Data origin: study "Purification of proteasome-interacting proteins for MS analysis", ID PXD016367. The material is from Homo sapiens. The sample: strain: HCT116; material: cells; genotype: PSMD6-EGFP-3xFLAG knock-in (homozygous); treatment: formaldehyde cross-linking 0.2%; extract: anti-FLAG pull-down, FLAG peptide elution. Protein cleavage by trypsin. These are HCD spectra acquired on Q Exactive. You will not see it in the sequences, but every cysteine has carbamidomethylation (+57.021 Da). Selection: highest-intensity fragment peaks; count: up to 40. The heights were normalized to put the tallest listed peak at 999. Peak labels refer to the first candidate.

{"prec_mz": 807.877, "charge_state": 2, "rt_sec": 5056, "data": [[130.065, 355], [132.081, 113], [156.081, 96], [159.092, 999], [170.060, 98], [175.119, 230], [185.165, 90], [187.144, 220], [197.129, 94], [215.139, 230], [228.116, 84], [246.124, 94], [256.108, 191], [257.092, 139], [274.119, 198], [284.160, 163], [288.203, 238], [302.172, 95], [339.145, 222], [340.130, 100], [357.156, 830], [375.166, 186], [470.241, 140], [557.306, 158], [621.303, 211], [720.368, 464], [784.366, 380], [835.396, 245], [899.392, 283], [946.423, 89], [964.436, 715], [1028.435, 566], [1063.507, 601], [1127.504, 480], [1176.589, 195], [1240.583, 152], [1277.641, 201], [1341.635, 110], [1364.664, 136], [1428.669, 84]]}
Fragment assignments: 159.092 (immonium W), 175.119 (y1), 187.144 (int(TL-CO)), 197.129 (int(TL-H2O)), 215.139 (int(TL)), 246.124 (a2), 256.108 (b2-H2O), 274.119 (b2), 284.160 (int(STL-H2O)), 288.203 (y2), 302.172 (int(STL)), 357.156 (b3-H2O), 375.166 (b3), 470.241 (b4-H2O), 557.306 (y5-CH4SO), 621.303 (y5), 720.368 (y6-CH4SO), 784.366 (y6), 835.396 (y7-CH4SO), 899.392 (y7), 964.436 (y8-CH4SO), 1028.435 (y8), 1063.507 (y9-CH4SO), 1127.504 (y9), 1176.589 (y10-CH4SO), 1240.583 (y10), 1277.641 (y11-CH4SO), 1341.635 (y11), 1364.664 (y12-CH4SO), 1428.669 (y12)
Leading candidate: WSTLVEDYGM[Oxidation]ELR
Reliability: near certain
Runners-up: none
PTMs: oxidation on M10 | Molecular formula: C71H107N17O24S | Protein: 26S proteasome non-ATPase regulatory subunit 12 (PSMD12, O00232) | Location: 317-329 | Taxon: Homo sapiens